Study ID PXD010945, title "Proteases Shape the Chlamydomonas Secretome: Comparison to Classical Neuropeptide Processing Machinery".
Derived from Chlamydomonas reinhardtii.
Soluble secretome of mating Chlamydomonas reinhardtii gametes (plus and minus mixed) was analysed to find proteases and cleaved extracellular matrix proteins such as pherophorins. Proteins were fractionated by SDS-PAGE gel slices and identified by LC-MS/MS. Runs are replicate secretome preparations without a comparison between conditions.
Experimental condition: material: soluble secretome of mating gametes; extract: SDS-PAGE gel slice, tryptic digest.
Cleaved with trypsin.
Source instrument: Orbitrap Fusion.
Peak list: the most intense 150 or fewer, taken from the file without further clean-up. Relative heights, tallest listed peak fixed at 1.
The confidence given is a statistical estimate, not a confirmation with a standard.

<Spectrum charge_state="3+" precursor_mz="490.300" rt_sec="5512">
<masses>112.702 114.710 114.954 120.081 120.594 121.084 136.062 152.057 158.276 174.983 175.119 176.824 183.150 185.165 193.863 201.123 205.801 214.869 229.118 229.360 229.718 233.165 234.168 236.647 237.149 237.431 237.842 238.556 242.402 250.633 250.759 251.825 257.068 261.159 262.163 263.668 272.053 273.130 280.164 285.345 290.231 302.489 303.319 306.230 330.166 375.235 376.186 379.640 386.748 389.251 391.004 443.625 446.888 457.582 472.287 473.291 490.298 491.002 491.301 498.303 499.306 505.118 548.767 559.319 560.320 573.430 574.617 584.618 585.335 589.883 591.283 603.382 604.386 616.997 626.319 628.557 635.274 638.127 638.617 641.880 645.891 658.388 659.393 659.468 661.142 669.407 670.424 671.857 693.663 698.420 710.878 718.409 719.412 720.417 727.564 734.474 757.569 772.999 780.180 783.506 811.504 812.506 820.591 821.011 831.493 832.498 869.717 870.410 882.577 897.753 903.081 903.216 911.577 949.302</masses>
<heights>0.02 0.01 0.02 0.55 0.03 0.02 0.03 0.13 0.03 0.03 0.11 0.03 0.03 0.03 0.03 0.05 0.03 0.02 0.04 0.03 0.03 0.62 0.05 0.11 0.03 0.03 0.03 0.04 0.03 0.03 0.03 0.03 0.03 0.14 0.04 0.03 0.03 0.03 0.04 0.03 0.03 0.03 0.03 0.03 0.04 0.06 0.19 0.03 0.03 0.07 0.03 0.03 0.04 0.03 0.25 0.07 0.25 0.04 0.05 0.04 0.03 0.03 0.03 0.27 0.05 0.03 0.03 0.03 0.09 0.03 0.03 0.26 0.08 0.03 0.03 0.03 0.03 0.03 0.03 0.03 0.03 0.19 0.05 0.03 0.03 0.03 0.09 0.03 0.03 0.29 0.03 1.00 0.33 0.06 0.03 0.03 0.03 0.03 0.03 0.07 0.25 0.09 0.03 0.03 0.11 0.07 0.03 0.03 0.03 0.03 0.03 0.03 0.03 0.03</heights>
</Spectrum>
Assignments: 175.119 [y_1] | 375.235 [y_3] | 472.287 [y_4] | 236.647 [y_4^2] | 559.319 [y_5] | 280.164 [y_5^2] | 658.388 [y_6] | 498.303 [b_4] | 585.335 [b_5] | 698.420 [b_6] | 811.504 [b_7] | 670.424 [a_6] | 783.506 [a_7] | 490.298 [p^3] | 330.166 [internal-ESL] | 237.149 [y_4^2 13C] | 473.291 [y_4 13C] | 560.320 [y_5 13C] | 659.393 [y_6 13C] | 812.506 [b_7 13C]
Top candidate: IRVESLLVSPISR
Reliability: near certain
Close rivals: none found
Modified residues: none | Molecular formula: C65H117N19O19 | Bonds covered: 8 of 12 | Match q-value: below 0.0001 | Protein: RNA helicase (CHLRE_03g182950v5, A0A2K3DXU4)